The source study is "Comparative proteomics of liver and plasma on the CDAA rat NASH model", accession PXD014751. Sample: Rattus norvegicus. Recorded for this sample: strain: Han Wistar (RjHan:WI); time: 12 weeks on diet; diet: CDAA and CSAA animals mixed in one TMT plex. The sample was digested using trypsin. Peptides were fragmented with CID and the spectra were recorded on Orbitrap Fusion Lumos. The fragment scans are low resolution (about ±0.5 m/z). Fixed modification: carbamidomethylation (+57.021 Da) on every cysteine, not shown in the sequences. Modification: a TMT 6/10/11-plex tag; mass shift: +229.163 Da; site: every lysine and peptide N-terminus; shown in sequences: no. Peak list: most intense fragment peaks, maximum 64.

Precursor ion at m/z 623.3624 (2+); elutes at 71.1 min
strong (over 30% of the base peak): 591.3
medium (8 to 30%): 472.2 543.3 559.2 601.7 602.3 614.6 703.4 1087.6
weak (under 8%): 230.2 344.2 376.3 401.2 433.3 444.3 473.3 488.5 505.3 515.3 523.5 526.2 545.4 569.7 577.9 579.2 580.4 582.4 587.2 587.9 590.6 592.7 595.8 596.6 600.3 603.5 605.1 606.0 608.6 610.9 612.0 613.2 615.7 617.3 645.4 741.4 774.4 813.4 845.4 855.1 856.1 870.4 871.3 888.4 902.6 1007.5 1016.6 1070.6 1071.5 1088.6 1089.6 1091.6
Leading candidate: NGAAPTEK (prob. 99%)
Calculated mass: 1244.7130 Da; Error: -2.2 ppm; Cleavages seen: 6 of 7; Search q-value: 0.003; Taxon: Rattus norvegicus; Neutral mass: 1244.710 Da; Specificity: one end was not made by the enzyme; Order not shown by the fragments: P5-T6
Labelled peaks:
b1	344.2
y1	376.3
b2	401.2
b3	472.2
b3 iso1	473.3
y2	505.3
a4	515.3
b4	543.3
parent-H2O²⁺	614.6
y4	703.4
b6	741.4
y5	774.4
b7	870.4
b7 iso1	871.3
y7	902.6